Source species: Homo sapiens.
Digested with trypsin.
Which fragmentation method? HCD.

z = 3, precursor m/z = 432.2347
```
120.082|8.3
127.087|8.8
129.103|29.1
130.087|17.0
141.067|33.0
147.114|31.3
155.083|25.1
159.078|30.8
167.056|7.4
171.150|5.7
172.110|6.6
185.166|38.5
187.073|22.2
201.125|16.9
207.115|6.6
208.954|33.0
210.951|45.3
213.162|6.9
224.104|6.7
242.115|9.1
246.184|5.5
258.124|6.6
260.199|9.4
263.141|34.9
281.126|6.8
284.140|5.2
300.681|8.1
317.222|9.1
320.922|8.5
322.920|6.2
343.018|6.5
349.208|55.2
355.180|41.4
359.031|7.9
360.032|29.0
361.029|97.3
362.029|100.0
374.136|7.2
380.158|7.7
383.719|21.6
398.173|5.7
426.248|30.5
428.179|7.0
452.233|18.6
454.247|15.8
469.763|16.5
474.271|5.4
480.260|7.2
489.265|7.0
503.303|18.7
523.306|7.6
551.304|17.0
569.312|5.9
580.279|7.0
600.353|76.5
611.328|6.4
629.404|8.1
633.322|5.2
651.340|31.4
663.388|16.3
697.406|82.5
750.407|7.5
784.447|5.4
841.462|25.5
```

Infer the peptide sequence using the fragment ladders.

The precursor sits at m/z 432.2347 with charge 3+, so the neutral mass is 1293.682 Da.

y ions read from the C-terminal end; the starting point is water plus a proton (19.018):
y1 147.114: +128.096 = K
y2 246.184: +99.070 = V
y3 317.222: +71.038 = A
y4 503.303: +186.081 = W
y5 600.353: +97.050 = P
y6 697.406: +97.053 = P
y7 784.447: +87.041 = S
y8 841.462: +57.015 = G
Delta mass, final y ion to intact peptide (MH+): 453.23 = residues not identified by this step

Partial sequence: [gap 453.23]GSPPWAVK.

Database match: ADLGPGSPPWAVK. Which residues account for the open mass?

The gap of 453.23 is ADLGP, calculated 453.222.
Whole peptide: calculated 1293.672 Da, measured 1293.682.

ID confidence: high
Peak identities: y1 = 147.114, y2 = 246.184, y3 = 317.222, y4 = 503.303, y5 = 600.353, y5^2+ = 300.681, y6 = 697.406, y6^2+ = 349.208, y7 = 784.447, y8 = 841.462, y9^2+ = 469.763, b2 = 187.073, y1-18 = 129.103, y1-17 = 130.087, y7-18^2+ = 383.719, y10-18^2+ = 489.265, b7-18 = 580.279, a2 = 159.078, internal PGS-18 = 224.104, internal PGS = 242.115, internal PWA = 355.180, internal PPWA = 452.233, internal PWAV = 454.247, internal PPWAV = 551.304